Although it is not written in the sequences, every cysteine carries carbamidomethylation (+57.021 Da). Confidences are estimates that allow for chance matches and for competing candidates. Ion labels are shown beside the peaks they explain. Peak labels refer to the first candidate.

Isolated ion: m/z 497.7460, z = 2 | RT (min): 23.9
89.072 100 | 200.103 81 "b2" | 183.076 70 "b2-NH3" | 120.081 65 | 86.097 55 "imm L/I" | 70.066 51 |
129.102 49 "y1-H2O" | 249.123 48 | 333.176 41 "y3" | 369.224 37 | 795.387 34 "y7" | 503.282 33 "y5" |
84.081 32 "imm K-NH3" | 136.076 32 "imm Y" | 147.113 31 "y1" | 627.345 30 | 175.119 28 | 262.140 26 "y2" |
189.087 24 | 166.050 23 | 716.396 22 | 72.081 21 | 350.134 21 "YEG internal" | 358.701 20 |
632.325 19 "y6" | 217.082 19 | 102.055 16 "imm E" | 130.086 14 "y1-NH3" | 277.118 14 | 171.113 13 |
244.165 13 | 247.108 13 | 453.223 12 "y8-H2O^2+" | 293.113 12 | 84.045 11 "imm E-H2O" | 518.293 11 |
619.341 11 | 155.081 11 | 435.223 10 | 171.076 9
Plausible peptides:
1. AQYEGIADK (confidence 99%)
Elemental formula: C43H67N11O16
Monoisotopic mass: 993.4767 Da
Intensity explained: 49%
Bond coverage: 6 of 8
Protein: Keratin 97 (LOC115578798, A0A671TRP5)
Position in protein: 242-250
Species: Sparus aurata

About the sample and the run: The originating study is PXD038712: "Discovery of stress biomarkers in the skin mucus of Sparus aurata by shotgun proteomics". The sample was prepared from Sparus aurata. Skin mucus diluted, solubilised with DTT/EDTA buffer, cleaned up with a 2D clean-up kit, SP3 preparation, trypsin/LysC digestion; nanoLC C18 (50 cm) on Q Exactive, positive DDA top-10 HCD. Digestion protease: trypsin. Data acquired on Q Exactive.